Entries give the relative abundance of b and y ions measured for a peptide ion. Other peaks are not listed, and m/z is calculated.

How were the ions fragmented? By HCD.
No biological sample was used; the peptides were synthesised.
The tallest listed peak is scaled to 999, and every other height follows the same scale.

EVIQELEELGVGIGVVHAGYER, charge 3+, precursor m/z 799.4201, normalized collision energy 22
  [175.119,51] y1
  [229.118,572] b2
  [342.202,302] b3
  [416.209,52] y7++
  [465.743,75] y8++
  [470.261,183] b4
  [494.254,209] y9++
  [524.246,48] y4
  [550.796,110] y10++
  [579.307,476] y11++
  [599.304,285] b5
  [628.841,246] y12++
  [657.352,917] y13++
  [712.388,169] b6
  [713.894,350] y14++
  [732.342,108] y6
  [778.415,580] y15++
  [831.411,87] y7
  [841.430,64] b7
  [842.936,999] y16++
  [899.478,976] y17++
  [930.479,48] y8
  [964.000,863] y18++
  [965.518,367] b19++
  [1028.029,703] y19++
  [1083.557,110] b9
  [1084.571,488] y20++
  [1111.571,49] b21++
  [1140.578,57] b10
  [1157.606,74] y11

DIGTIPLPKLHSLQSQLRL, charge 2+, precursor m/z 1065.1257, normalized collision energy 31
  [229.118,133] b2
  [286.140,68] b3
  [288.203,20] y2
  [387.187,391] b4
  [401.287,11] y3
  [500.271,68] b5
  [541.309,26] y9++
  [597.324,39] b6
  [597.851,29] y10++
  [616.378,45] y5
  [710.425,593] y12++
  [744.436,42] y6
  [766.967,31] y13++
  [807.461,15] b8
  [815.494,999] y14++
  [857.520,40] y7
  [872.036,135] y15++
  [922.559,38] y16++
  [944.552,135] y8
  [951.070,144] y17++
  [999.578,55] b18++
  [1007.612,215] y18++
  [1048.640,32] b10
  [1081.611,183] y9
  [1185.699,33] b11
  [1194.695,93] y10
  [1322.790,33] y11
  [1419.843,245] y12
  [1532.927,20] y13
  [1629.980,180] y14

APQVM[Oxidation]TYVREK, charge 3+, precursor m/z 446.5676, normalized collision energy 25
  [147.113,55] y1
  [169.097,226] b2
  [266.166,23] y4++
  [276.155,11] y2
  [297.156,41] b3
  [347.698,32] y5++
  [396.224,59] b4
  [398.222,49] y6++
  [432.257,98] y3
  [471.739,162] y7++
  [521.273,492] y8++
  [531.325,290] y4
  [531.774,7] b9++
  [543.260,31] b5
  [585.303,999] y9++
  [596.295,39] b10++
  [633.829,947] y10++
  [644.307,56] b6
  [694.388,93] y5
  [795.436,94] y6
  [807.371,8] b7
  [942.471,43] y7
  [1041.540,26] y8

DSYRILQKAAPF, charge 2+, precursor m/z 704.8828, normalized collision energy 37
  [166.086,25] y1
  [203.066,11] b2
  [263.139,999] y2
  [334.176,68] y3
  [366.130,2] b3
  [374.703,2] b6++
  [438.732,3] b7++
  [502.780,4] b8++
  [522.231,56] b4
  [533.308,9] y5
  [538.298,93] b9++
  [573.817,55] b10++
  [635.315,33] b5
  [647.369,4] y11++
  [661.367,3] y6
  [748.399,66] b6
  [876.457,112] b7
  [1004.552,79] b8
  [1075.589,78] b9
  [1146.627,106] b10

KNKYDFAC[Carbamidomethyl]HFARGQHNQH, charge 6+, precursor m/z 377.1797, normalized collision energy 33
  [156.077,999] y1
  [186.124,9] b3++
  [199.593,4] y3++
  [243.145,109] b2
  [268.122,32] y4++
  [284.135,21] y2
  [316.490,18] y8+++
  [325.169,10] b5++
  [360.662,11] y6++
  [365.513,68] y9+++
  [371.240,12] b3
  [398.178,85] y3
  [398.703,7] b6++
  [411.199,144] y10+++
  [437.869,13] b10+++
  [438.713,15] y7++
  [464.543,71] y11+++
  [474.231,66] y8++
  [488.222,83] y12+++
  [535.237,23] y4
  [537.245,17] y13+++
  [547.766,118] y9++
  [575.587,7] y14+++
  [616.295,50] y10++
  [663.296,10] y5
  [696.310,18] y11++
  [731.829,15] y12++

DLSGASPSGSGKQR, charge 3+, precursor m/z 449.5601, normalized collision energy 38
  [175.119,396] y1
  [229.118,258] b2
  [244.651,19] y4++
  [288.167,40] y5++
  [303.178,83] y2
  [316.150,22] b3
  [316.677,48] y6++
  [360.193,235] y7++
  [408.720,842] y8++
  [452.236,208] y9++
  [487.754,22] y10++
  [488.294,142] y4
  [516.265,30] y11++
  [559.781,46] y12++
  [575.326,159] y5
  [632.347,463] y6
  [719.379,820] y7
  [816.432,999] y8
  [903.464,104] y9
  [974.501,30] y10